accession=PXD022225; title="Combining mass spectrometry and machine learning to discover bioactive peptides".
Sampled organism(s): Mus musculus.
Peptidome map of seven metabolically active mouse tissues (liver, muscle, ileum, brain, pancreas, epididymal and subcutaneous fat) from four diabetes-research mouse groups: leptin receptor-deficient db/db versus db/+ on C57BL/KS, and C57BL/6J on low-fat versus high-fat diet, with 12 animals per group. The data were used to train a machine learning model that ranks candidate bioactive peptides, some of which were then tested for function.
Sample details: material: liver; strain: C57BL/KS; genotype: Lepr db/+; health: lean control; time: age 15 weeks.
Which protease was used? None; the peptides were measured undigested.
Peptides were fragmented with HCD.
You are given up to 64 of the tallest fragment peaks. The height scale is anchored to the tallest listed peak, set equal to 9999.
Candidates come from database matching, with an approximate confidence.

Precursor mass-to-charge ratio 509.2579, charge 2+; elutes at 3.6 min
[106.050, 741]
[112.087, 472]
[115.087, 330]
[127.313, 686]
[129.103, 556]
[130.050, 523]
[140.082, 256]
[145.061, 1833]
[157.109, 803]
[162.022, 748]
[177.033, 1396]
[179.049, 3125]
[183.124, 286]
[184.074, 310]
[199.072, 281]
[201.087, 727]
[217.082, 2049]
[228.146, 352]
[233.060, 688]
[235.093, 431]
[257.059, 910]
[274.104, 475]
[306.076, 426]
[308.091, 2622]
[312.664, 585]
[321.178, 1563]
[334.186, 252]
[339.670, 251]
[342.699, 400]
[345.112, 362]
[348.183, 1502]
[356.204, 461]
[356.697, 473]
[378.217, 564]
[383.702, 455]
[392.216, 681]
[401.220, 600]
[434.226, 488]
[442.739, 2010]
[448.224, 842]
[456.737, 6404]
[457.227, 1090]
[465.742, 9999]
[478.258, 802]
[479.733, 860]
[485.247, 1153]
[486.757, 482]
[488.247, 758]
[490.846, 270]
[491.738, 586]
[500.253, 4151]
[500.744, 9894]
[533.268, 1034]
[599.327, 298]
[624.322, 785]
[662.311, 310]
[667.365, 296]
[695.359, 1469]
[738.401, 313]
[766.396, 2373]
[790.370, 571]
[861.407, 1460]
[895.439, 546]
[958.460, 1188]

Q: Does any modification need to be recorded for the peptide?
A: No modifications to list.

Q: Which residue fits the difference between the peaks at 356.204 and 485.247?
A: The step is 129.043; glutamate (E) has residue mass 129.043 and matches it.

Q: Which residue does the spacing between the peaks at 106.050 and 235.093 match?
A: The gap amounts to 129.043; the matching residue is glutamate (E) at residue mass 129.043.

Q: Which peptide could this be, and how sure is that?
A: RAQERAAES
Certainty: 0.99
Not ruled out: none

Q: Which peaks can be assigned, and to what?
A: 106.050 [y1], 112.087 [immonium R-NH3], 201.087 [int(AE)], 217.082 [y2-H2O], 228.146 [b2], 235.093 [y2], 312.664 [b5-NH3 2+], 321.178 [b5 2+], 348.183 [b6-NH3 2+], 356.204 [b3], 356.697 [b6 2+], 383.702 [b7-NH3 2+], 392.216 [b7 2+], 448.224 [b8-NH3 2+], 456.737 [b8 2+], 485.247 [b4], 500.253 [precursor-H2O 2+], 500.744 [precursor-NH3 2+], 533.268 [y5], 624.322 [b5-NH3], 662.311 [y6], 695.359 [b6-NH3], 766.396 [b7-NH3], 790.370 [y7], 861.407 [y8], 895.439 [b8-NH3]

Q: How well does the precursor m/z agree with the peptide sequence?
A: The calculated m/z is 509.2572, so the error is +1.3 ppm.